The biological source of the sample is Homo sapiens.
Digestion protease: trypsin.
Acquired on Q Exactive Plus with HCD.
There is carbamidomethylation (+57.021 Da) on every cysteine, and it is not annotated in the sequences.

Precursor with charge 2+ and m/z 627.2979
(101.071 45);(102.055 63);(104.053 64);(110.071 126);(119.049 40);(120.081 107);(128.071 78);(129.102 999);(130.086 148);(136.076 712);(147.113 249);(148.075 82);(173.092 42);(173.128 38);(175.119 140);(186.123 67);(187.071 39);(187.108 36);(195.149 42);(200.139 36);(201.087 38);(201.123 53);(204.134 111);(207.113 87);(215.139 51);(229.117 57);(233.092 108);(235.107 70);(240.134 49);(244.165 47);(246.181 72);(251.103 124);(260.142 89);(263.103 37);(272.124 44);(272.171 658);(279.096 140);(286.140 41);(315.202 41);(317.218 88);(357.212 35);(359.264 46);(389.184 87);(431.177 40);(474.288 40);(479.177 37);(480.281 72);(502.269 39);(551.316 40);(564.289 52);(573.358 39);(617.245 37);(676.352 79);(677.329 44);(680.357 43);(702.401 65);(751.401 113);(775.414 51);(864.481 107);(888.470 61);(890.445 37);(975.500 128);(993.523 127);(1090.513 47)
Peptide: YDSGEEVDLVK
Confidence: 99%
Modified residues: none
Elemental formula: C54H84N12O22
Calculated mass: 1252.5823 Da
Explained intensity: 44%
Backbone bonds with an ion: 9 of 10
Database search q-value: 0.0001
Protein: Protein FAM13B (FAM13B, Q9NYF5)
Location: 77-87
Observed mass: 1252.581 Da
Interpreted peaks: y1-H2O (129.10), imm Y (136.08), y1 (147.11), y1-NH3 (130.09), b2 (279.10), y9 (975.50), a2 (251.10), y2 (246.18), y6 (702.40), imm E (102.06), y8 (888.47), y10 (1090.51), y3 (359.26), y4 (474.29), y5 (573.36)
Probable second peptide in the scan: MKEIAEAYLGK [z=2] - y2 (204.13), b2 (260.14), y3 (317.22), b3 (389.18), y4 (480.28), b4 (502.27), y5 (551.32), y6 (680.36), y7 (751.40), y8 (864.48), y9 (993.52)